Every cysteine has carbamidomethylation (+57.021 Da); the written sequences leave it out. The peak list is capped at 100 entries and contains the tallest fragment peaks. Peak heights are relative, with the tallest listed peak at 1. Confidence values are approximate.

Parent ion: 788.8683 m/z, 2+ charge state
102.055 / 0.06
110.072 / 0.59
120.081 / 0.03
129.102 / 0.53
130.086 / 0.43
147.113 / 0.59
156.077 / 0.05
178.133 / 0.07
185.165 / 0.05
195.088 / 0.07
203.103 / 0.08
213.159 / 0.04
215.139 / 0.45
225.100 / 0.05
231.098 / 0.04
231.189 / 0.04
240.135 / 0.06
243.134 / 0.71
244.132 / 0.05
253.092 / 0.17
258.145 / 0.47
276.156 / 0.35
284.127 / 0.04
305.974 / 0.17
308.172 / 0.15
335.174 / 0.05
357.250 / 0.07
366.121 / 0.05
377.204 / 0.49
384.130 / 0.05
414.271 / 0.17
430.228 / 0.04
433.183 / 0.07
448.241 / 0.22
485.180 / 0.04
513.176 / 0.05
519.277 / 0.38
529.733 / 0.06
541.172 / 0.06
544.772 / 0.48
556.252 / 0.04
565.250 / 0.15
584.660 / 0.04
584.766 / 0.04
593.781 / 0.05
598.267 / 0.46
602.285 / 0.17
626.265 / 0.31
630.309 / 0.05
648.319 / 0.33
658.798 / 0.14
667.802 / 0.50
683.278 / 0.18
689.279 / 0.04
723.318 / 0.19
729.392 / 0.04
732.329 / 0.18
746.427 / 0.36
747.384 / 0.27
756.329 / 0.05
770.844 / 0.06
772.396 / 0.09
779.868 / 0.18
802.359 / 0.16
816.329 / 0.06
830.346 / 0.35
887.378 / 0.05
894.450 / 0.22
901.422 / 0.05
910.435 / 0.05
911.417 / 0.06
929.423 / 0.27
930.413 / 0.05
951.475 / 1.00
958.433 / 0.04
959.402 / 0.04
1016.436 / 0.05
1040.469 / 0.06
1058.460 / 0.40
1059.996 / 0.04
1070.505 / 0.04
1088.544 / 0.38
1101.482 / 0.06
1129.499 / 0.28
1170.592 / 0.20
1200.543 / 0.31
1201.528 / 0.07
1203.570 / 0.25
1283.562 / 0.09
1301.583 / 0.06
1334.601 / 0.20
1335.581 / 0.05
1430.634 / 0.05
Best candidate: IEMDHGFVEAATEK
Assignment confidence: 0.99
Calculated monoisotopic mass: 1575.7239 Da
Precursor mass error: -1.2 ppm
Bonds covered: 13 of 13
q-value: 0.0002
Source protein: UDP-N-acetylglucosamine 1-carboxyvinyltransferase (murA, Q18CL1)
Protein positions: 143-156
Species: Clostridioides difficile
Precursor neutral mass: 1575.722 Da
Identified fragments:
y9: 951.475
b2: 243.134
y1: 147.113
imm(H): 110.072
y1-H2O: 129.102
y12^2: 667.802
y3: 377.204
y10^2: 544.772
y2-H2O: 258.145
a5: 598.267
a2: 215.139
y1-NH3: 130.086
b9: 1058.460
y5: 519.277
y10: 1088.544
b7: 830.346
y2: 276.156
y6: 648.319
b5: 626.265
b11: 1200.543
b10: 1129.499
b8: 929.423
y7: 747.384
y11: 1203.570
y8: 894.450
y4: 448.241
y12: 1334.601
y13-H2O^2: 723.318
y13^2: 732.329
precursor-H2O^2: 779.868
b6: 683.278
int. DH: 253.092
y11^2: 602.285
a7: 802.359
b10^2: 565.250
y12-H2O^2: 658.798
b12-H2O: 1283.562
int. TE-CO: 203.103
int. HG: 195.088
b8-H2O: 911.417
b9^2: 529.733
imm(E): 102.055
b12: 1301.583
b9-H2O: 1040.469
int. EMDH: 513.176
b13: 1430.634
y6-H2O: 630.309
a8: 901.422
int. DH-CO: 225.100
y11-NH3^2: 593.781
b10-H2O^2: 556.252
y7-H2O: 729.392
int. TE: 231.098
y4-H2O: 430.228
imm(F): 120.081

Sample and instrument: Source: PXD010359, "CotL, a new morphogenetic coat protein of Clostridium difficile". The sample comes from Clostridioides difficile 630. Spore protein pellets in 8 M urea/100 mM NH4HCO3, sonicated, reduced (TCEP), alkylated (iodoacetamide), digested with Lys-C then trypsin, C18 desalted; nLC-1000 coupled to Q Exactive HF, DDA. Conditions of this sample: strain: 630; material: spores; extract: total spore proteins, urea 8 M. The proteins were cleaved with trypsin. Spectra from Q Exactive HF, fragmentation method HCD.